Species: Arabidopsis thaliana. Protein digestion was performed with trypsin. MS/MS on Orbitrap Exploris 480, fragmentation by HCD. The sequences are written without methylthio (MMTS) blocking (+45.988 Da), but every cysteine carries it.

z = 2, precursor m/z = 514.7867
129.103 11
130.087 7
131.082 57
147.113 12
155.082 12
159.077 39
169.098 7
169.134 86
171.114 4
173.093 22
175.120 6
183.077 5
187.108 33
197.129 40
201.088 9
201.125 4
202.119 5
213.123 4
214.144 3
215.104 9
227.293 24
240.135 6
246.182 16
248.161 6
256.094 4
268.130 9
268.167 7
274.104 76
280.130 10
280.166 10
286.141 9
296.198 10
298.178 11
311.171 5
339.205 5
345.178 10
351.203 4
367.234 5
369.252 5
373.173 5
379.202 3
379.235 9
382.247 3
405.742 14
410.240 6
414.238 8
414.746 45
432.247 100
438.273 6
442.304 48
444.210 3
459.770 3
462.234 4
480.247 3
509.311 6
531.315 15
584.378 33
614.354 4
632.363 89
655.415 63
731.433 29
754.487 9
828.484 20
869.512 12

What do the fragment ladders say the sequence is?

The precursor ion (m/z 514.7867, charge 2+) has a neutral mass of 1027.559 Da.

Stepping through the y ions from the C-terminus, beginning from water plus a proton (19.018):
y1 147.113: +128.095 = K
y2 248.161: +101.048 = T
y4 432.247: +184.086 = a mass that would fit P + S
y5 531.315: +99.068 = V
y6 632.363: +101.048 = T
y7 731.433: +99.070 = V
y8 828.484: +97.051 = P
From the last y ion up to MH+: 200.08 = a mass that would fit A + E

Putting the steps together: [gap 200.08]PVTV[gap 184.086]TK. This is not a full sequence.

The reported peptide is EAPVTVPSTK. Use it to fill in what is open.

200.08 Da is EA, whose residues add up to 200.080.
184.086 Da is PS, whose residues add up to 184.085.
Peptide mass: 1027.555 Da (calculated).

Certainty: very strong
Ions assigned:
mz,ion
129.103,y1-H2O
130.087,y1-NH3
147.113,y1
173.093,a2
183.077,b2-H2O
201.088,b2
248.161,y2
268.130,int(PST-H2O)
268.167,int(APV)
280.130,b3-H2O
280.166,int(PVT-H2O)
286.141,int(PST)
298.178,int(PVT)
379.202,b4-H2O
405.742,y8-H2O++
414.238,y4-H2O
414.746,y8++
432.247,y4
480.247,b5-H2O
531.315,y5
614.354,y6-H2O
632.363,y6
731.433,y7
828.484,y8